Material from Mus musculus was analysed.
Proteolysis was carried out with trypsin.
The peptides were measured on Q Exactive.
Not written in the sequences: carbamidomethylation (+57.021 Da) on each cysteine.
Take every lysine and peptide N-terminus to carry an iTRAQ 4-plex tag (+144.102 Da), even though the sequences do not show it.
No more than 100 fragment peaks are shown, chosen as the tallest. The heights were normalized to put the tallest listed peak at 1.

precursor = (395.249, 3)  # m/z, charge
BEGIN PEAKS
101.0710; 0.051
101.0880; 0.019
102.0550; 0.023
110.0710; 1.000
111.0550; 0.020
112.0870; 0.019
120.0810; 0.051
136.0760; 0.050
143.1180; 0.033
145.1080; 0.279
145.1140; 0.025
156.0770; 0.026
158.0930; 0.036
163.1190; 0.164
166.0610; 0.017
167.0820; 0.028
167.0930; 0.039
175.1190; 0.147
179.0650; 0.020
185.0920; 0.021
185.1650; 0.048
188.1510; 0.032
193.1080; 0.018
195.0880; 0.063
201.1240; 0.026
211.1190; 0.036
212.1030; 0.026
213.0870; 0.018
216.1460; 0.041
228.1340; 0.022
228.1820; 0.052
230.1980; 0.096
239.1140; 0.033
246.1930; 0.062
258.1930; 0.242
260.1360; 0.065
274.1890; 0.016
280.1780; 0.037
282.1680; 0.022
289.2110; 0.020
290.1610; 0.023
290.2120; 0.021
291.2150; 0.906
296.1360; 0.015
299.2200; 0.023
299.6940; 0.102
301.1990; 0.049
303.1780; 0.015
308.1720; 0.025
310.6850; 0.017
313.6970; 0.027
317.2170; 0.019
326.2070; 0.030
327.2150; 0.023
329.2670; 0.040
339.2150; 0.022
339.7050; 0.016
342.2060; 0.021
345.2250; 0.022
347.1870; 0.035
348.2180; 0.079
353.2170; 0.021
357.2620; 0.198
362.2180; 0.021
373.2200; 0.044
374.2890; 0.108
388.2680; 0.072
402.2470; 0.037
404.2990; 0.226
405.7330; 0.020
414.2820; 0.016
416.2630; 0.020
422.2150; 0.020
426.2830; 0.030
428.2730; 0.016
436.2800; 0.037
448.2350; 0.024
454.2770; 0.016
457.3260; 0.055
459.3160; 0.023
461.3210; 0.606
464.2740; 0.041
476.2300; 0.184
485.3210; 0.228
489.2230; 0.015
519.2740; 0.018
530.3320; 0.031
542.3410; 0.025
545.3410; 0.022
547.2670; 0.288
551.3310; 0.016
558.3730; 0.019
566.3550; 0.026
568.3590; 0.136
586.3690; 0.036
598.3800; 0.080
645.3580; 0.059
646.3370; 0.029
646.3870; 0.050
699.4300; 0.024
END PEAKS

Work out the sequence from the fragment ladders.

The neutral mass of the precursor (m/z 395.249, 3+) is 1182.725 Da.

y series, C-terminal residue first, counted from water plus a proton (19.018):
y1 291.2150: +272.1972 = K(+144.10)
y2 404.2990: +113.0840 = L/I
y3 461.3210: +57.0220 = G
y4 598.3800: +137.0590 = H
y5 699.4300: +101.0500 = T
The gap from the last y ion to the whole peptide (MH+) is 484.30, which corresponds to an unread stretch

For the b series, read from the N-terminus and start from a proton (1.007):
b1 258.1930: +257.1857 = L/I with the terminal +144.10
b2 357.2620: +99.0690 = V
b3 485.3210: +128.0590 = Q
b4 586.3690: +101.0480 = T

The matching peptide is LVQTHGLK; 1182.733 Da is its calculated mass. The masses do not tell L from I, so that choice is not read from the ladders.

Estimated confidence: 90%
Marked peaks: y1+ at 291.22; y2+ at 404.30; y3+ at 461.32; y4+ at 598.38; y4++ at 299.69; y5+ at 699.43; b1+ at 258.19; b2+ at 357.26; b3+ at 485.32; b4+ at 586.37; b5++ at 362.22; y1-NH3+ at 274.19; y6-NH3++ at 405.73; b4-H2O+ at 568.36; a1+ at 230.20; a2+ at 329.27; a3+ at 457.33; a4+ at 558.37; int. HG-CO at 167.09; int. HG at 195.09; int. TH-CO at 211.12; int. VQ at 228.13; int. TH at 239.11; int. THG at 296.14; int. HGL at 308.17; Q immonium at 101.07; H immonium at 110.07; intact tag at 145.11